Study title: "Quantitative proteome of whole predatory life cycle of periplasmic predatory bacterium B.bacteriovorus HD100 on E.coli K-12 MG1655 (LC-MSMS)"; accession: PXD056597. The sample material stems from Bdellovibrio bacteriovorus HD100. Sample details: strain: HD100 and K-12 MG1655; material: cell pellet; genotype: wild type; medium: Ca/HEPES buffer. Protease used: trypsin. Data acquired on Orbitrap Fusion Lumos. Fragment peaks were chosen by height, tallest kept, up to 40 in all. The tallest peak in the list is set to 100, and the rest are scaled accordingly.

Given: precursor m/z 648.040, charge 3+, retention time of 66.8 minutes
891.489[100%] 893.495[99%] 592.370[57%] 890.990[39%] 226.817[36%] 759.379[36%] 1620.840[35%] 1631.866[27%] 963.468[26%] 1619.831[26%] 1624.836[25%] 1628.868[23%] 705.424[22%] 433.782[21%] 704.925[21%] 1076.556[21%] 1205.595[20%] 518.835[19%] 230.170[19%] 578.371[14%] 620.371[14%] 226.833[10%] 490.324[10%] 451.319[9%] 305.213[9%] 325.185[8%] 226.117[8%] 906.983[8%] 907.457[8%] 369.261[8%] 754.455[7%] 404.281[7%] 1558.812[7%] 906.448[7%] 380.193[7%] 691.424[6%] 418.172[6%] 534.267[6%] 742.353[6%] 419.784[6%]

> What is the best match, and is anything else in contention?
(tmtpro)-K(tmtpro)EIGFPQVMER
Conf.: very high, 99%
Lower-ranked matches: -

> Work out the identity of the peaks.
cleaved tag 305.213
internal PQV 325.185
b1++ 369.261
y6++ 380.193
y3-NH3 418.172
b2++ 433.782
b3++ 490.324
b4++ 518.835
y4 534.267
b5++ 592.370
b7++ 704.925
b7++ 13C 705.424
y6-NH3 742.353
b8++ 754.455
y6 759.379
y7 906.448
y8 963.468
y9 1076.556
y10 1205.595

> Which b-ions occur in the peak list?
b1, b2, b3, b4, b5, b7 and b8.

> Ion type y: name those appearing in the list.
y4, y6, y7, y8, y9 and y10.